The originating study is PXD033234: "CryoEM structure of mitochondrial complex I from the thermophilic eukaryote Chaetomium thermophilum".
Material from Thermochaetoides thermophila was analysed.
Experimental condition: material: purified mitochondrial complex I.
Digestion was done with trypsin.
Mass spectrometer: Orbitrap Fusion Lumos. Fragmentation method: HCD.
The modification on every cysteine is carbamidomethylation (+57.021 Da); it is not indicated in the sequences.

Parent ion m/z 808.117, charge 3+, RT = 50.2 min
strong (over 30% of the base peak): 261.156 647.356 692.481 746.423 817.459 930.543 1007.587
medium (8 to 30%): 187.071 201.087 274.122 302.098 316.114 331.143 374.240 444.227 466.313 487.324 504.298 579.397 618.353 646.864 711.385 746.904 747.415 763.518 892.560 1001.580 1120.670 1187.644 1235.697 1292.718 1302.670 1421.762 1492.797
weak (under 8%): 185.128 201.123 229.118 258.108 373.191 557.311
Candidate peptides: {"RPLVIIAEDIDGEALAVCILNK": 0.99}
PTMs: only the fixed ones; Formula: C107H184N28O33S; Calculated monoisotopic mass: 2421.3301 Da; Backbone bonds with an ion: 17 of 21; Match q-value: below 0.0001; Protein match: Mitochondrial heat shock protein 60-like protein (CTHT_0006080, G0RYB3); Residues: 271-292
Explained peaks:
ion	m/z
y2	261.156
y3	374.240
y4	487.324
y5	647.356
y6	746.423
y7	817.459
y8	930.543
y9	1001.580
y11	1187.644
y12	1302.670
b4	466.313
b5	579.397
b6	692.481
b7	763.518
b8	892.560
b9	1007.587
b9(2+)	504.298
b10	1120.670
b11	1235.697
b11(2+)	618.353
b12	1292.718
b12(2+)	646.864
b13	1421.762
b13(2+)	711.385
b14	1492.797
b14(2+)	746.904
int IA	185.128
int GE	187.071
int AE	201.087
int DI-CO	201.123
int DI	229.118
int GEA	258.108
int CI	274.122
int DGE	302.098
int AED	316.114
int AVC	331.143
int VCI	373.191
int LAVC	444.227